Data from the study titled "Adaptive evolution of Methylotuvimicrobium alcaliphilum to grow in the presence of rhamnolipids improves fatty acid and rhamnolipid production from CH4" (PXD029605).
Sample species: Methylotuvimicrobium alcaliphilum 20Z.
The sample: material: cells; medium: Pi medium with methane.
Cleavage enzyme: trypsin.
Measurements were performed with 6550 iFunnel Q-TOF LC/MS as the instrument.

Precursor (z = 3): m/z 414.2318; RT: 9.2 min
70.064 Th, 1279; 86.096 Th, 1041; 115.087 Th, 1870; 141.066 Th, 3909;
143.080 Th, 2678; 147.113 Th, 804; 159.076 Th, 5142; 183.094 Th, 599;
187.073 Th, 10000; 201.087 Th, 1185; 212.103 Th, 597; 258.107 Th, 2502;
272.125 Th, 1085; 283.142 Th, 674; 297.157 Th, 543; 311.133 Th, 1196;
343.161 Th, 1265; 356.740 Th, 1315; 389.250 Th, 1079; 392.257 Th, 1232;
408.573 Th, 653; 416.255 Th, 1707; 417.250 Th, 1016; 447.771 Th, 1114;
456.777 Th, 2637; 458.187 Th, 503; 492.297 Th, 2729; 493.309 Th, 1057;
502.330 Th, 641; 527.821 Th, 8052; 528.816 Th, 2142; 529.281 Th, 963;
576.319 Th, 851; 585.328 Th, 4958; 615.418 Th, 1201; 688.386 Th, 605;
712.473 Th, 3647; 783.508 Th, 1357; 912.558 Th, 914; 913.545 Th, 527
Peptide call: ADAAEAPLLNKK
Est. probability: 99%
Not ruled out: -
Chemical formula: C54H93N15O18
Monoisotopic mass: 1239.6823 Da
Precursor mass error: -7.0 ppm
Intensity explained: 81%
Taxon: Methylotuvimicrobium alcaliphilum
Interpreted peaks:
- 70.064: imm P
- 86.096: imm L/I
- 115.087: internal AA-28
- 143.080: internal AA
- 147.113: y1
- 159.076: a2
- 187.073: b2
- 201.087: internal AE
- 258.107: b3
- 272.125: internal AAE
- 311.133: b4-18
- 343.161: internal AAEA
- 356.740: y6^2+
- 389.250: y3
- 392.257: y7^2+
- 447.771: y8-18^2+
- 456.777: y8^2+
- 458.187: b5
- 492.297: y9^2+
- 502.330: y4
- 527.821: y10^2+
- 576.319: y11-18^2+
- 585.328: y11^2+
- 615.418: y5
- 712.473: y6
- 783.508: y7
- 912.558: y8